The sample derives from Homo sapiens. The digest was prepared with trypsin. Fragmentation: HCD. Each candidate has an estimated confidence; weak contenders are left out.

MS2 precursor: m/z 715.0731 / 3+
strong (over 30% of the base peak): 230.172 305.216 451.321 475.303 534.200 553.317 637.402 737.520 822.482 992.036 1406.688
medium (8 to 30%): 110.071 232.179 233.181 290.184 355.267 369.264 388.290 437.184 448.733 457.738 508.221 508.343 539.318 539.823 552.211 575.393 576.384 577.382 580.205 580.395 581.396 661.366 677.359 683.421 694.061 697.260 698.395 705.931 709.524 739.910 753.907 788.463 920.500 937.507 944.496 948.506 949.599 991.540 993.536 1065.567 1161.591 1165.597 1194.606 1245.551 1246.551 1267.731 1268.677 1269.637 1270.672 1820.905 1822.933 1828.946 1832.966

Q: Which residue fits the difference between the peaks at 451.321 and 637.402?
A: The match is tryptophan (W): gap 186.081, residue mass 186.079.

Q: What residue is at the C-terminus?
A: It is lysine (K).

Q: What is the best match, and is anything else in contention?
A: [TMTpro]-K[TMTpro]PN[Deamidated]EGADGQWK[TMTpro]
How sure: 0.98
Competing matches: none

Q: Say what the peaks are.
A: 451.321 is y1; 822.482 is y4; 637.402 is y2; 305.216 is intact tag; 475.303 is b3++; 1406.688 is y10; 737.520 is b1; 369.264 is b1++; 661.366 is b7++; 753.907 is b9++; 1194.606 is y8; 937.507 is y5; 539.823 is b4++; 1065.567 is y7; 949.599 is b3; 709.524 is a1

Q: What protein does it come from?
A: SERPINE1 mRNA-binding protein 1 (SERBP1, Q8NC51), residues 310 to 320.

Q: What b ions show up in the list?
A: b1, b3, b4, b7 and b9.

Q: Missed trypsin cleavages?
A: Zero missed sites.

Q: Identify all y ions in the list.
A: y1, y2, y4, y5, y7, y8 and y10.